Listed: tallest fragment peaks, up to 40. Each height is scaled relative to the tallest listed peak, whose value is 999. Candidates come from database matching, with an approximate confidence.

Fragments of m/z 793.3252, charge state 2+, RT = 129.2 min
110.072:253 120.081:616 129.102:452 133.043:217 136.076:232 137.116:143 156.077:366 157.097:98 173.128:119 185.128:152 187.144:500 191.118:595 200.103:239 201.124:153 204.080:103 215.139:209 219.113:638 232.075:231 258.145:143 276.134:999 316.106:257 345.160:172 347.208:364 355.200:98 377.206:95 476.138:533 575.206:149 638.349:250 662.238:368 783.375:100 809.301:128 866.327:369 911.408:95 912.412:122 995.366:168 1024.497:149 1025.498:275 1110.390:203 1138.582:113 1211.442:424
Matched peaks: 276.13 b3, 219.11 b2, 120.08 imm. F, 191.12 a2, 476.14 y3, 129.10 internal GV-CO, 1211.44 y10, 866.33 y7, 662.24 y5, 156.08 y1, 316.11 y2, 110.07 imm. H, 133.04 imm. C(cam), 1110.39 y9, 995.37 y8, 201.12 internal VT, 575.21 y4, 258.15 internal GVT, 809.30 y6, 173.13 internal VT-CO, 157.10 internal GV
Call: AFGVTDEGFSVC[+57.0215]C[+57.0215]H (confidence 0.99)
Modifications: carbamidomethylation on C12 and carbamidomethylation on C13
Precursor mass error: +1.3 ppm
Backbone bonds with an ion: 12 of 13
From protein: DNA polymerase delta catalytic subunit (POLD1, P28340)
Observed mass: 1584.636 Da
Order taken from the database: A1-F2

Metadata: Sample organism: Homo sapiens. Recorded for this sample: material: formalin-fixed paraffin-embedded tumor tissue; clinical group: diffuse large B-cell lymphoma; mixed: patient tumor and super-SILAC cell line standard; extract: tryptic peptides, strong anion exchange fractionation. The method of fragmentation was HCD.